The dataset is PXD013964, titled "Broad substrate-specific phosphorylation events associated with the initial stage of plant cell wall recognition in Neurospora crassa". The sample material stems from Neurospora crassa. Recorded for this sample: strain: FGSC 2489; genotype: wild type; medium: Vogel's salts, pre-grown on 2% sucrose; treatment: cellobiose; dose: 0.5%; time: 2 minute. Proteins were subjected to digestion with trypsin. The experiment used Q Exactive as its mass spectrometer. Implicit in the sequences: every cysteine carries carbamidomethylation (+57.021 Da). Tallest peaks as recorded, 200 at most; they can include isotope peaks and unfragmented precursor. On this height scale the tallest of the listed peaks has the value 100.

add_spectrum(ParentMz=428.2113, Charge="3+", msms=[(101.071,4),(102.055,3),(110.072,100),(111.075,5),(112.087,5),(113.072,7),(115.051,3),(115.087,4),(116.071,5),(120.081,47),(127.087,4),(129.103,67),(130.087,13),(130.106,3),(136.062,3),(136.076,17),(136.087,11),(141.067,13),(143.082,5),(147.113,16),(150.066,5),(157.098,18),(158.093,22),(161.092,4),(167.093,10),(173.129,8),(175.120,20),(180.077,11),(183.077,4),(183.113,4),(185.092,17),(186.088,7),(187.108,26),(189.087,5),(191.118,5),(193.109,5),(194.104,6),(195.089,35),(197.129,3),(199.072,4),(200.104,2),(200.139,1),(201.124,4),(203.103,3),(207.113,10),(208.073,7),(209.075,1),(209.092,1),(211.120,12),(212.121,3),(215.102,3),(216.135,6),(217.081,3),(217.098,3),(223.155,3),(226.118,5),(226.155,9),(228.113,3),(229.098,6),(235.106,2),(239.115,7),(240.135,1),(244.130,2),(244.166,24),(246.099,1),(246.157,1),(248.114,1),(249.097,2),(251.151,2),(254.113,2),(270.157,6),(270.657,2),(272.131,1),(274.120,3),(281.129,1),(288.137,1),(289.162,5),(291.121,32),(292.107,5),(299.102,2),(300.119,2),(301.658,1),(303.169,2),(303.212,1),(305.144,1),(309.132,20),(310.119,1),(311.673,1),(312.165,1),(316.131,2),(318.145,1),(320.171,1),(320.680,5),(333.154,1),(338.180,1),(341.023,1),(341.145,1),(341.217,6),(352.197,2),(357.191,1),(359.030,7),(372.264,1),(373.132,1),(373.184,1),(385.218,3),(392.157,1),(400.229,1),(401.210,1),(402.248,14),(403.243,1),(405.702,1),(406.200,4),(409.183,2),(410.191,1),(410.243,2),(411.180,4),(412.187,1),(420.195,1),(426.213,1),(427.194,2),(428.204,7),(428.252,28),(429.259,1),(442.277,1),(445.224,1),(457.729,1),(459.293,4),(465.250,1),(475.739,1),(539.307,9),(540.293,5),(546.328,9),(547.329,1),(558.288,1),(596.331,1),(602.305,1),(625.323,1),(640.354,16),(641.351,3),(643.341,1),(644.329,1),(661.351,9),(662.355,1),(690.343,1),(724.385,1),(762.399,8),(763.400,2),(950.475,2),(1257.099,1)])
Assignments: 120.081 = imm. F; 129.103 = y1-H2O; 130.087 = y1-NH3; 130.106 = y1-H2O isotope; 147.113 = y1; 158.093 = a2; 186.088 = b2; 226.155 = y2-H2O; 244.166 = y2; 316.131 = b3-NH3; 333.154 = b3; 372.264 = y3; 459.293 = y4; 475.739 = y9++; 546.328 = y5; 547.329 = y5 isotope; 643.341 = y6-H2O; 644.329 = y6-NH3; 661.351 = y6; 662.355 = y6 isotope; 762.399 = y7; 763.400 = y7 isotope; 950.475 = y9
Assignment: NAFSTTDSSKPK [probable]
Modifications: none
Elemental formula: C54H87N15O21
Calculated monoisotopic mass: 1281.6201 Da
Error: -6.2 ppm
Share of listed intensity explained: 26%
Bonds covered: 9 of 11
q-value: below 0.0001
Protein match: NCA2-domain-containing protein (NCU06403, Q7S9E4)
Protein positions: 325-336
Neutral mass: 1281.612 Da
Order taken from the database: N1-A2, S4-T5